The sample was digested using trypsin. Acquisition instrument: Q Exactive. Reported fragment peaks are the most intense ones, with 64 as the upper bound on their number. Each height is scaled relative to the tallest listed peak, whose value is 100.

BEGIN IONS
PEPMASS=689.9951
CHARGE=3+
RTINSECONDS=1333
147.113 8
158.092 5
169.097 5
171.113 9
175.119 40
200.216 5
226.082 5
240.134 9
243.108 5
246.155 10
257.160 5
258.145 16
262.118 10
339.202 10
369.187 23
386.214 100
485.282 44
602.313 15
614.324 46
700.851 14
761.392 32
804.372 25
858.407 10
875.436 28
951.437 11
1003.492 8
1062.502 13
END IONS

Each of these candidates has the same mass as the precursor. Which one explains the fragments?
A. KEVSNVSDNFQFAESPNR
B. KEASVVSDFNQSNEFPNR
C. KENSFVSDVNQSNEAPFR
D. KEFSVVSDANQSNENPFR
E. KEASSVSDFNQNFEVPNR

Answer: E

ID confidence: 99%
Interpreted peaks:
386.214  y3
614.324  y5
485.282  y4
175.119  y1
761.392  y6
875.436  y7
804.372  b8
369.187  y3-17
258.145  b2
602.313  b6
951.437  b9
262.118  internal-FN
858.407  y7-17
240.134  b2-18
1003.492  y8
243.108  internal-NQ
158.092  y1-17